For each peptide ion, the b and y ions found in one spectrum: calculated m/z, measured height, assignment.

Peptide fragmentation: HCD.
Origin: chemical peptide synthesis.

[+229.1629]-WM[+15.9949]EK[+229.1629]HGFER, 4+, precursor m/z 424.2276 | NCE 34
175.119 28 y1
226.119 4 y3^2+
254.629 1 y4^2+
304.162 12 y2
323.159 52 y5^2+
334.861 29 y6^3+
377.875 3 y7^3+
396.220 11 b5^3+
415.227 10 b6^3+
416.250 13 b1
426.887 2 y8^3+
451.230 18 y3
464.250 2 b7^3+
501.788 14 y6^2+
507.264 6 b8^3+
508.251 100 y4
525.296 23 b4^2+
563.285 8 b2
566.309 7 y7^2+
639.827 2 y8^2+
645.310 16 y5
692.328 3 b3

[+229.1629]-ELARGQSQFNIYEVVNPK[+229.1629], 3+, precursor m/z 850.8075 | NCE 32
237.168 4 y2^2+
294.189 3 y3^2+
350.221 1 b4^2+
359.213 5 b1
376.276 21 y1
473.328 100 y2
486.277 2 b7^2+
543.334 1 b3
550.307 5 b8^2+
587.371 48 y3
623.841 10 b9^2+
680.862 57 b10^2+
686.440 36 y4
699.435 1 b4
737.404 48 b11^2+
785.508 18 y5
818.936 32 b12^2+
883.457 90 b13^2+
914.551 14 y6
932.991 46 b14^2+
982.526 17 b15^2+
1039.547 19 b16^2+
1040.063 27 y16^2+
1077.614 12 y7
1096.605 2 y17^2+
1099.606 2 b8
1190.698 3 y8
1246.674 2 b9
1360.717 2 b10

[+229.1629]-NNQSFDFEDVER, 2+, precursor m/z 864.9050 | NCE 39
175.119 98 y1
304.162 12 y2
344.213 38 b1
403.230 100 y3
458.256 22 b2
518.257 28 y4
586.315 29 b3
673.347 32 b4
794.368 82 y6
820.415 14 b5
909.395 7 y7
935.442 63 b6
1056.463 8 y8
1082.510 9 b7
1143.495 11 y9
1211.553 7 b8
1326.580 27 b9
1385.597 11 y11
1554.691 11 b11

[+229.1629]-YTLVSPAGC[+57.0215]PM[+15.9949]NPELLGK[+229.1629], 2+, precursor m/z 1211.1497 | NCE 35
376.276 20 y1
393.234 32 b1
433.297 55 y2
494.281 57 b2
546.381 35 y3
607.365 97 b3
622.350 2 y9^2+
659.465 28 y4
706.434 100 b4
788.508 3 y5
793.466 82 b5
814.921 3 y13^2+
885.561 81 y6
961.556 15 b7
999.604 18 y7
1018.577 12 b8
1146.639 2 y8
1178.608 36 b9
1243.692 11 y9
1403.722 2 y10
1422.696 2 b11
1460.744 3 y11
1536.739 3 b12
1628.834 8 y13
1715.866 5 y14
1814.934 2 y15

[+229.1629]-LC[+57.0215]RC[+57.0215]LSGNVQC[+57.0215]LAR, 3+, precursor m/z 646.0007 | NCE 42
175.119 100 y1
246.156 12 y2
330.197 14 b3^2+
343.254 23 b1
410.212 6 b4^2+
466.754 3 b5^2+
503.285 11 b2
510.270 5 b6^2+
519.271 14 y4
538.781 9 b7^2+
595.802 59 b8^2+
647.329 13 y5
659.386 4 b3
709.366 12 b10^2+
746.398 7 y6
789.381 2 b11^2+
860.441 3 y7
917.462 8 y8
1004.494 13 y9
1117.578 5 y10
1190.597 4 b8
1277.609 4 y11
1289.666 2 b9

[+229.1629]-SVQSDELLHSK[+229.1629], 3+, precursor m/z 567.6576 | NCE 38
300.687 47 y3^2+
317.202 5 b1
357.229 5 y4^2+
376.276 37 y1
413.771 1 y5^2+
416.271 14 b2
463.308 100 y2
478.292 3 y6^2+
544.329 19 b3
600.367 56 y3
631.361 7 b4
713.451 13 y4
746.388 35 b5
826.535 1 y5
875.431 50 b6
988.515 25 b7
1101.599 9 b8

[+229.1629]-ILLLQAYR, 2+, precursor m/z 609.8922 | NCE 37
175.119 90 y1
338.182 10 y2
343.254 72 b1
409.219 10 y3
456.338 57 b2
537.278 13 y4
569.422 100 b3
650.362 23 y5
682.506 61 b4
763.446 29 y6
810.565 44 b5
876.530 72 y7
881.602 33 b6
1044.666 10 b7

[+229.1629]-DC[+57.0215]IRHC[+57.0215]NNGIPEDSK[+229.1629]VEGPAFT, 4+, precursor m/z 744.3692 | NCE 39
120.066 14 y1
267.134 19 y2
345.197 29 b1
387.710 7 b4^2+
395.853 2 b7^3+
433.868 8 b8^3+
435.224 5 y4
452.875 17 b9^3+
456.240 6 b5^2+
492.245 3 y5
505.228 6 b2
536.255 6 b6^2+
593.276 9 b7^2+
618.312 4 b3
633.288 3 b14^3+
650.298 24 b8^2+
678.809 100 b9^2+
735.351 39 b10^2+
752.374 18 b15^3+
774.413 3 b4
785.396 10 b16^3+
828.411 15 b17^3+
838.441 1 y14^2+
847.418 15 b18^3+
848.398 3 b12^2+
879.769 4 b19^3+
903.448 4 b20^3+
905.912 10 b13^2+
1356.610 2 b9
1469.694 4 b10

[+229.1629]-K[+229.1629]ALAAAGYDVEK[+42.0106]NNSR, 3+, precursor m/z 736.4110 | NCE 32
175.119 9 y1
262.151 4 y2
294.218 9 b1^2+
329.736 20 b2^2+
376.194 5 y3
386.278 54 b3^2+
421.797 67 b4^2+
444.730 3 y7^2+
457.315 81 b5^2+
490.237 12 y4
492.834 59 b6^2+
502.244 2 y8^2+
521.345 50 b7^2+
587.428 3 b1
602.876 17 b8^2+
658.465 3 b2
660.390 100 b9^2+
709.924 18 b10^2+
771.549 7 b3
774.445 17 b11^2+
789.385 32 y6
842.586 7 b4
859.498 11 b12^2+
888.453 33 y7
913.624 9 b5
916.520 7 b13^2+
984.661 5 b6
1003.480 26 y8
1017.057 5 b15^2+
1041.682 6 b7
1166.544 9 y9
1223.565 31 y10
1294.602 16 y11
1319.772 3 b9
1365.639 11 y12
1436.676 10 y13
1549.760 3 y14

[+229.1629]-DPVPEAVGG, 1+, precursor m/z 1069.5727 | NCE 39
232.129 1 y3
303.166 1 y4
345.197 100 b1
442.250 50 b2
529.262 4 y6
541.318 29 b3
638.371 1 b4
767.414 9 b5
838.451 4 b6

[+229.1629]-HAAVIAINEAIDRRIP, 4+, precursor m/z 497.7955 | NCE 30
116.071 2 y1
184.118 2 b1^2+
219.637 14 b2^2+
255.155 26 b3^2+
271.182 5 y4^2+
304.690 18 b4^2+
361.232 7 b5^2+
367.229 12 b1
396.750 4 b6^2+
420.756 5 y7^2+
438.266 13 b2
460.937 1 y12^3+
485.277 3 y8^2+
509.303 44 b3
510.314 10 b8^2+
541.357 7 y4
542.299 19 y9^2+
598.841 37 y10^2+
608.372 41 b4
634.359 100 y11^2+
690.902 59 y12^2+
721.456 3 b5
740.436 16 y13^2+
775.954 3 y14^2+
792.493 2 b6

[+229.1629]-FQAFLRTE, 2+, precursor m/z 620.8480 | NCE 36
148.060 8 y1
249.108 23 y2
377.239 28 b1
405.209 5 y3
496.798 49 b6^2+
505.297 35 b2
547.321 50 b7^2+
576.334 72 b3
665.362 12 y5
723.403 100 b4
736.399 23 y6
836.487 42 b5
864.457 45 y7

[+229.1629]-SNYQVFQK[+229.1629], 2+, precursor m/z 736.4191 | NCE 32
317.202 33 b1
376.276 70 y1
431.245 40 b2
504.334 50 y2
594.308 38 b3
651.403 100 y3
722.367 93 b4
750.471 54 y4
821.435 86 b5
878.530 37 y5
968.504 42 b6
1041.593 23 y6
1096.562 34 b7
1155.636 24 y7